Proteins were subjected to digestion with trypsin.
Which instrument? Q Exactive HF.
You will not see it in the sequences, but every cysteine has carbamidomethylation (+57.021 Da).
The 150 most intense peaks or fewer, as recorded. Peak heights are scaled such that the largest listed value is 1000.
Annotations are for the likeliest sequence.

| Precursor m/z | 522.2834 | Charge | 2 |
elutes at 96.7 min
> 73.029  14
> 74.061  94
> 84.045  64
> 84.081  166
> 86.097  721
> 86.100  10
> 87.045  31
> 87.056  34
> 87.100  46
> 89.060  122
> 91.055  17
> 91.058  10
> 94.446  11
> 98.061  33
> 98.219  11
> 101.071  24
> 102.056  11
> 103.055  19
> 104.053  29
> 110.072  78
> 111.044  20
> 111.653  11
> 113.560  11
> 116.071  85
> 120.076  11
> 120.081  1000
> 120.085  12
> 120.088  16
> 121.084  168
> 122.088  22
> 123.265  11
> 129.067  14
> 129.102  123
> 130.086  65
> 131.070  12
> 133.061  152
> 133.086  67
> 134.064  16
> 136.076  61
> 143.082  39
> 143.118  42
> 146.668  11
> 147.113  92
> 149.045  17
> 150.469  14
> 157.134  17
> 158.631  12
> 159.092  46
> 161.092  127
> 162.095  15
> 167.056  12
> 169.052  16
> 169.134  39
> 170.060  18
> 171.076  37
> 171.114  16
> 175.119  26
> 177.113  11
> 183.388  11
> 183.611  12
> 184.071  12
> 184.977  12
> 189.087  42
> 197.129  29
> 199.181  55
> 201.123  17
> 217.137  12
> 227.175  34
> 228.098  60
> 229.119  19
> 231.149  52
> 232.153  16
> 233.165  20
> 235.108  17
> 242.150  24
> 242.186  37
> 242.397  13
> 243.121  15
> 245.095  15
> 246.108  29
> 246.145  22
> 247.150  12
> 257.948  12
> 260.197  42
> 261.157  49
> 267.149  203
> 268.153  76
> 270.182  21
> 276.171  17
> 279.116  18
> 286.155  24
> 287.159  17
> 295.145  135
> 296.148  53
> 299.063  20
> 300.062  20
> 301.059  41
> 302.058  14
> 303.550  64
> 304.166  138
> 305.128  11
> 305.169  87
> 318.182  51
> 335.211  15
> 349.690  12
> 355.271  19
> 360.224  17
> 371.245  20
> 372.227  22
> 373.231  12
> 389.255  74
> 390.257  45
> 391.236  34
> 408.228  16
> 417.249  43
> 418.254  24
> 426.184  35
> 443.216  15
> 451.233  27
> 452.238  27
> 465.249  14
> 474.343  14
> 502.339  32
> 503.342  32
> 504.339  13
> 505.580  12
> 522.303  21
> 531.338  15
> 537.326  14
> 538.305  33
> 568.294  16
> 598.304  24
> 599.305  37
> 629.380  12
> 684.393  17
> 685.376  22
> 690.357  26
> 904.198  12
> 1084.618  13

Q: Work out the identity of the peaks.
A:
* 147.113 = y1 +K
* 260.197 = y2 +I
* 391.236 = y3 +M
* 538.305 = y4 +F
* 685.376 = y5 +F
* 189.087 = b2 +TS
* 246.108 = b3 +G
* 129.102 = y1-H2O
* 130.086 = y1-NH3
* 242.186 = y2-H2O
* 171.076 = b2-H2O
* 228.098 = b3-H2O
* 74.061 = a1
* 161.092 = a2
* 143.118 = GI-CO internal
* 171.114 = GI internal
* 267.149 = FF-CO internal
* 279.116 = FM internal
* 295.145 = FF internal
* 318.182 = GIF internal
* 408.228 = IFF internal
* 426.184 = FFM internal
* 465.249 = GIFF internal
* 84.081 = imm K-NH3
* 86.097 = imm L/I
* 104.053 = imm M
* 120.081 = imm F
* 121.084 = imm F+i
* 122.088 = imm F+2i
* 162.095 = a2+i
* 268.153 = FF-CO internal+i
* 296.148 = FF internal+i

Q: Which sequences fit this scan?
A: TSGIFFMIK (confidence 0.99)